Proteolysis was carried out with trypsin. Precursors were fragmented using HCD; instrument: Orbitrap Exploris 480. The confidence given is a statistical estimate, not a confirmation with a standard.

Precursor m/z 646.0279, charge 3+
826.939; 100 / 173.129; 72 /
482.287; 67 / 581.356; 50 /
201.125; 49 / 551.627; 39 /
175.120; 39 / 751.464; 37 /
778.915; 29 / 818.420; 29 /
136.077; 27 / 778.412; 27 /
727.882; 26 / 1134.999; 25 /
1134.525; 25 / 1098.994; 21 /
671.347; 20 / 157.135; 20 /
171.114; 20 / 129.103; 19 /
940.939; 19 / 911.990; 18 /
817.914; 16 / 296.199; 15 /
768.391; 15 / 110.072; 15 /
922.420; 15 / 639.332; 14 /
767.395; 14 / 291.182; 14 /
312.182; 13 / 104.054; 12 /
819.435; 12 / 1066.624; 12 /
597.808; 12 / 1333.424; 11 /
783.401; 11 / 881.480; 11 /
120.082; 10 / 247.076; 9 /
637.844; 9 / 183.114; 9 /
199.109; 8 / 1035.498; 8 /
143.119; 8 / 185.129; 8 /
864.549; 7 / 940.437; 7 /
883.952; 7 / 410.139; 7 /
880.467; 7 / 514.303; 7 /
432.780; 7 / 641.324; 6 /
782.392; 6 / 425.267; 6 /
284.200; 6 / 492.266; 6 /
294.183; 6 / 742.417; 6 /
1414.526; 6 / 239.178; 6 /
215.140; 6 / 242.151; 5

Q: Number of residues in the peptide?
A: 16 residues long.

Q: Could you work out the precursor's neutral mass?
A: 1935.062 Da, calculated as (m/z − 1.00728) × 3.

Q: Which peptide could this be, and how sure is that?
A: LGLPTLFFINKMDRDR, high

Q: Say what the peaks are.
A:
ion	m/z
y13(2+)	826.939
y13(3+)	551.627
y1	175.120
y12(2+) iso1	778.915
y13-17(2+)	818.420
y12(2+)	778.412
y11(2+)	727.882
y10(2+)	671.347
b2	171.114
y15(2+)	911.990
Imm-M	104.054
y9(2+)	597.808
b15(2+)	881.480
Imm-F	120.082
a2	143.119
b3	284.200
Probably co-isolated: MDYLQFSVMR [z=2] - b2 247.076, b3 410.139, y4 492.266, y5 639.332, y6 767.395